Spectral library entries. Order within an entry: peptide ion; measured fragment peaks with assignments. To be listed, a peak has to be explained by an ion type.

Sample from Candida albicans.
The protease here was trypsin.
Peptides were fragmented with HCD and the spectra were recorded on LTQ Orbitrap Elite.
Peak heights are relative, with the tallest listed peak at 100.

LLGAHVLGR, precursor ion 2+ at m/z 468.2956
m/z 110.0722 (I 100.0) = immonium H
m/z 175.1200 (I 63.6) = y1
m/z 709.4149 (I 59.5) = y7
m/z 199.1817 (I 47.1) = a2
m/z 291.1812 (I 26.7) = y5++
m/z 444.2953 (I 23.2) = y4
m/z 158.0931 (I 19.1) = y1-NH3
m/z 411.7531 (I 18.2) = y8++
m/z 581.3578 (I 17.3) = y5
m/z 355.2105 (I 16.6) = y7++
m/z 345.2267 (I 16.4) = y3
m/z 227.1764 (I 14.0) = b2
m/z 266.1265 (I 13.7) = GAH internal
Match probability: 99%